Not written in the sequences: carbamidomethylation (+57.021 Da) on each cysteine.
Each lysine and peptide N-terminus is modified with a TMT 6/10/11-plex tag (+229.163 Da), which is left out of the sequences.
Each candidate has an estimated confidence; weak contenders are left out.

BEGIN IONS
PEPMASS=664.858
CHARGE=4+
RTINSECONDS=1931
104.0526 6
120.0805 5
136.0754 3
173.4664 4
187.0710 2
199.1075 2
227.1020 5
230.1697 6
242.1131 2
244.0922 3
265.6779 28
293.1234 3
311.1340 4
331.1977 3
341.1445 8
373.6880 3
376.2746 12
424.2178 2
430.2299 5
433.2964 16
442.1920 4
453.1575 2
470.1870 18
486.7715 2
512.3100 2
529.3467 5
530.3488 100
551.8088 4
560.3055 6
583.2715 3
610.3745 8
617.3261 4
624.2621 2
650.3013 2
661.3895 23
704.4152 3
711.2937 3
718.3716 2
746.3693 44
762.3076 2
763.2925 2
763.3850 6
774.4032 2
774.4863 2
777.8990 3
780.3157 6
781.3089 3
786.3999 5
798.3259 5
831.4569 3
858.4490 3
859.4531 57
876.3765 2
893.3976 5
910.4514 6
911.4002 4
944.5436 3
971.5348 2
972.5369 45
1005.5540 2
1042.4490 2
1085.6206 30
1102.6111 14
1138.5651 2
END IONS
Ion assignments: 376.2746 [y1 +K]; 433.2964 [y2 +G]; 530.3488 [y3 +P]; 265.6779 [y3 2+]; 661.3895 [y4 +M]; 331.1977 [y4 2+]; 1005.5540 [y8]; 1102.6111 [y9 +P]; 551.8088 [y9 2+]; 786.3999 [y13 2+]; 560.3055 [b3 +CGL]; 617.3261 [b4 +G]; 746.3693 [b5 +E]; 859.4531 [b6 +L]; 972.5369 [b7 +L]; 1085.6206 [b8 +L]; 718.3716 [a5]; 831.4569 [a6]; 944.5436 [a7]; 187.0710 [internal-GE]; 199.1075 [internal-PE-CO]; 227.1020 [internal-PE]; 242.1131 [internal-PGS]; 244.0922 [internal-EN]; 341.1445 [internal-PEN]; 470.1870 [internal-PENE]; 624.2621 [internal-PENEPG]; 104.0526 [imm. M]; 230.1697 [intact tag]
Best hit: CGLGELLLPENEPGSSIMPGK
Posterior probability: 0.99
Mods: only the fixed ones | Formula: C110[13C]8H196N26[15N]2O36S2 | Calculated monoisotopic mass: 2655.4018 Da | Backbone bonds with an ion: 12 of 20 | Neutral mass: 2655.403 Da | Order taken from the database: C1-L3, P9-E12, G14-I17

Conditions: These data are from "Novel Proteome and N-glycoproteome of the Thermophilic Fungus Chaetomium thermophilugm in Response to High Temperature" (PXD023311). Origin (species): Thermochaetoides thermophila. Sample conditions: strain: CGMCC 3.17990; material: mycelium; medium: CCM medium; time: 3 days growth; temperature: 30, 50 and 55 °C mixed in one TMT set; fraction: 3. Proteins were proteolysed with trypsin. Precursors were fragmented using HCD; instrument: Q Exactive Plus.